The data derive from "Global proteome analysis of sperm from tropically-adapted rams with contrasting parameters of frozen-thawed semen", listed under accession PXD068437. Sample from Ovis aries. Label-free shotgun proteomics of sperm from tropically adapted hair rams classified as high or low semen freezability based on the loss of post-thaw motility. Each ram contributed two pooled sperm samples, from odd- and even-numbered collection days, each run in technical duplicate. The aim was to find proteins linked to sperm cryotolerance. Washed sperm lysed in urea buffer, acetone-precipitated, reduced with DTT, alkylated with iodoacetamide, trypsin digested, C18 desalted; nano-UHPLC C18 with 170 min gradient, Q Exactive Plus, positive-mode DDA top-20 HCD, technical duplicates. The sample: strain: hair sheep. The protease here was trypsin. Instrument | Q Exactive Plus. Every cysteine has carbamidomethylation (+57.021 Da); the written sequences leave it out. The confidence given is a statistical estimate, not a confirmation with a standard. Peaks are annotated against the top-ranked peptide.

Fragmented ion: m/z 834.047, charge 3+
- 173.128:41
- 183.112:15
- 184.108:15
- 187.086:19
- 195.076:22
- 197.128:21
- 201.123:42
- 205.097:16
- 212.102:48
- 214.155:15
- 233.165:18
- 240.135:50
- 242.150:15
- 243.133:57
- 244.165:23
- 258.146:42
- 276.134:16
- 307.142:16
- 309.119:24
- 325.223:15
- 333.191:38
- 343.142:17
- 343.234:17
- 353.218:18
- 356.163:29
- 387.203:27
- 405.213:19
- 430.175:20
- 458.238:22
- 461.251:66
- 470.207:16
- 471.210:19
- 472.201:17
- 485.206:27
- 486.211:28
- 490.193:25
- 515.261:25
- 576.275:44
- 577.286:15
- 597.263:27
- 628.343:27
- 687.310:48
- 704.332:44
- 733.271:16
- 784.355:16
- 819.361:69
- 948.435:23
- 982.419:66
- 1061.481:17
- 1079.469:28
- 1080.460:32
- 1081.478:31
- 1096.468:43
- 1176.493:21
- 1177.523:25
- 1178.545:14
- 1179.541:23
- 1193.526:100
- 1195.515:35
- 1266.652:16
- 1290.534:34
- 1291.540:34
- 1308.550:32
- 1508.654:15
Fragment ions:
333.191  y2
461.251  y4
576.275  y5
704.332  y6
819.361  y7
982.419  y8
1096.468  y9
1193.526  y10
597.263  y10^2+
1308.550  y11
1508.654  y13
258.146  b3
387.203  y3-NH3
687.310  y6-NH3
1176.493  y10-NH3
1290.534  y11-H2O
1291.540  y11-NH3
240.135  b3-H2O
353.218  b4-H2O
628.343  b7-H2O
1061.481  b10-H2O
173.128  internal SI-CO
183.112  internal SI-H2O
184.108  internal PN-CO
201.123  internal SI
205.097  internal FG
212.102  internal PN
276.134  internal FGA
405.213  internal GSIF
490.193  internal S(+27.99)PNY
733.271  internal PNYDQD
Proposed peptide: IGSIFGAWCSLS(+27.99)PNYDQDGAWK
Conf.: good, 90%
Formula: C113H158N28O35S; Calculated monoisotopic mass: 2499.1165 Da; Matched intensity: 60%; Bond coverage: 11 of 21; Stretches of unproven order: I1-S3, I4-C9, S10-L11, G19-A20, W21-K22